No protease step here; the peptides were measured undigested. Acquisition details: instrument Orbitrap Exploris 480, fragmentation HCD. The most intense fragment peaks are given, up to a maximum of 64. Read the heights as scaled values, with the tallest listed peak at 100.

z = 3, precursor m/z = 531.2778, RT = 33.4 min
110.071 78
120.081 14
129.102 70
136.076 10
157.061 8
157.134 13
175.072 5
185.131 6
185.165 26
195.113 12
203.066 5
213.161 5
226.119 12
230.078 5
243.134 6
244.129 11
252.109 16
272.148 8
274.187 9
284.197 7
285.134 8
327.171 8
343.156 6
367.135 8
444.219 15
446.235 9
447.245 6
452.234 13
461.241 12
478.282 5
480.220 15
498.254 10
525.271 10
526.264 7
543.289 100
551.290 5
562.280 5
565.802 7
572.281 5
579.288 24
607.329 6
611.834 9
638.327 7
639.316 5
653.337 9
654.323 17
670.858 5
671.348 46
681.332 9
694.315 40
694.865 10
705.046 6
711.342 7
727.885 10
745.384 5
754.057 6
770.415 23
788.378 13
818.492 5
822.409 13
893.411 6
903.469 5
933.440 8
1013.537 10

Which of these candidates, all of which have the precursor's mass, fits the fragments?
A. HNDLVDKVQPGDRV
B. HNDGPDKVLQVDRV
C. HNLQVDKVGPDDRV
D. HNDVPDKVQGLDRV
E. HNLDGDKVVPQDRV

Choice A, HNDLVDKVQPGDRV.

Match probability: 0.99
Annotation:
110.07 → imm(H)
185.17 → int(LV-CO)
195.11 → y3 2+
213.16 → int(LV)
226.12 → int(QP)
230.08 → int(ND)
244.13 → int(DK)
252.11 → b2
272.15 → y5 2+
274.19 → y2
327.17 → y6-H2O 2+
367.14 → b3
446.24 → y4
452.23 → b8-H2O 2+
461.24 → b8 2+
480.22 → b4
525.27 → b9 2+
526.26 → y5-NH3
543.29 → y5
551.29 → a5
579.29 → b5
653.34 → y6-H2O
654.32 → y6-NH3
670.86 → y12 2+
671.35 → y6
694.32 → b6
727.89 → y13 2+
770.42 → y7
822.41 → b7
903.47 → b8-H2O
1013.54 → y9